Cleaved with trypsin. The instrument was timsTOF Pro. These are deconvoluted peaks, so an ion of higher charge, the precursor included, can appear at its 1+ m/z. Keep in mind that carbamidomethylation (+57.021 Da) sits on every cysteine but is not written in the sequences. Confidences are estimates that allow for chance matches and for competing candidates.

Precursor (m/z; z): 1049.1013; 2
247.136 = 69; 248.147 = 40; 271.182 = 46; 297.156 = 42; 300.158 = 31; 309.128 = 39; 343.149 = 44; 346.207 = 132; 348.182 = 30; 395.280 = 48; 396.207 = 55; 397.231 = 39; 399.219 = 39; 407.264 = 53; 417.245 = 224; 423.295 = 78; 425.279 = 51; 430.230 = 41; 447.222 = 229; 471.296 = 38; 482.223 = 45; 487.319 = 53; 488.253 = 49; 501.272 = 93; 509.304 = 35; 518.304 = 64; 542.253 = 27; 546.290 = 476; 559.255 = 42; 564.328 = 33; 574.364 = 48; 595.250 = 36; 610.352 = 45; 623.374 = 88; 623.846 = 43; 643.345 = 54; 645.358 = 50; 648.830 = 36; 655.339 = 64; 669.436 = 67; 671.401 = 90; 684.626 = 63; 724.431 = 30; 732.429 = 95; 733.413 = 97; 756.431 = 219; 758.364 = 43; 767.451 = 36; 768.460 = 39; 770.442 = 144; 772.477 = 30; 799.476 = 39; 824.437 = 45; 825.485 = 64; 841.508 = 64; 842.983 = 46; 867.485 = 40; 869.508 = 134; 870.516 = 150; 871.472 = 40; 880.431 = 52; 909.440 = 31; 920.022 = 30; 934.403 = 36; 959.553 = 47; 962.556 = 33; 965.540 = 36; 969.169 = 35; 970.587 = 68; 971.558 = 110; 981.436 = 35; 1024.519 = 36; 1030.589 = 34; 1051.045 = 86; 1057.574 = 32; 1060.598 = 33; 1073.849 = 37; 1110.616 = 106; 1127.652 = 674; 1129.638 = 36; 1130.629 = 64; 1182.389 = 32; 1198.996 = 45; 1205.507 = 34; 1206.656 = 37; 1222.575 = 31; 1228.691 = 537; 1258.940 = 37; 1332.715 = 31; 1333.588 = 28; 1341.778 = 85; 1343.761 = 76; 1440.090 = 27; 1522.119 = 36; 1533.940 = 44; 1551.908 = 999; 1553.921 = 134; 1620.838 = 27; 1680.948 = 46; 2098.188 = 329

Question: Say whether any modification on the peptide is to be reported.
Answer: Negative.

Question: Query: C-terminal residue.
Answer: Residue: lysine (K).

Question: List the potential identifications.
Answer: VFVAEPLLTPAQVSASNLLK
Certainty: 99%

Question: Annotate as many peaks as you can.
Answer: internal PAQ 297.156, internal VAE 300.158, b3+ 346.207, b4+ 417.245, internal PLLT 425.279, internal FVAE 447.222, y4+ 487.319, b5+ 546.290, y11++ 564.328, y5+ 574.364, b6+ 643.345, y13++ 671.401, y7+ 732.429, b7+ 756.431, y15-H2O++ 767.451, y17-H2O++ 867.485, b8+ 869.508, y9+ 959.553, y10+ 1030.589, y11-NH3+ 1110.616, y11+ 1127.652, y12+ 1228.691, y13+ 1341.778, y15+ 1551.908, y16+ 1680.948

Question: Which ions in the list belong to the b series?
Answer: b3, b4, b5, b6, b7 and b8.

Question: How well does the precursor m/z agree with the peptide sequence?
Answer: Calculation gives m/z 1049.1013, hence an error of 0.0 ppm.

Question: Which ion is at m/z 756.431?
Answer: The identity of the m/z 756.431 peak is b7+: the first 7 residues (VFVAEPL), charge 1+.

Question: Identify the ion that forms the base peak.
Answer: What appears at m/z 1551.908 is y15+, namely the last 15 residues (PLLTPAQVSASNLLK), charge 1+.